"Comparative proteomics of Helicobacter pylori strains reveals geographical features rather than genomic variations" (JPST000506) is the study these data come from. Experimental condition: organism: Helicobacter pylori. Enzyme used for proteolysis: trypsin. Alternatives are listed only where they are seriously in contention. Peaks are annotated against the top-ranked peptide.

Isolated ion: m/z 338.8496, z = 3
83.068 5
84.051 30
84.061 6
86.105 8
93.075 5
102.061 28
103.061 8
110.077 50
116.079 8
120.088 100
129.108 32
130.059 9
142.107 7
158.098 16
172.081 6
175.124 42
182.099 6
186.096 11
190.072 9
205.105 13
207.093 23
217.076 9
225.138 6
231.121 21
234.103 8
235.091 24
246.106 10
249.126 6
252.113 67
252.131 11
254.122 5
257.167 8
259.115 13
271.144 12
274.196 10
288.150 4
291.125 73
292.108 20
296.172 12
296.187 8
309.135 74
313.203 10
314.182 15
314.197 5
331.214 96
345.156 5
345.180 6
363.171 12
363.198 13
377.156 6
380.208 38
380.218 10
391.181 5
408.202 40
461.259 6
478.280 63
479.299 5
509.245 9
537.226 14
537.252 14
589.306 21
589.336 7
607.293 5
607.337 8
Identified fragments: 175.124 [y1], 234.103 [b2-H2O], 252.113 [b2], 257.167 [y2-NH3], 271.144 [int. NGV], 274.196 [y2], 291.125 [b3-H2O], 292.108 [b3-NH3], 309.135 [b3], 313.203 [y3-H2O], 314.182 [y3-NH3], 331.214 [y3], 345.180 [y6-NH3++], 380.208 [a4], 391.181 [b4-NH3], 408.202 [b4], 461.259 [y4-NH3], 478.280 [y4], 537.252 [b5], 589.306 [y5-H2O], 607.337 [y5]
Rank 1: HNGVEFGVR - very strong
Modified residues: none
Matched intensity: 51%
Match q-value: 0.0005
Neutral mass: 1013.527 Da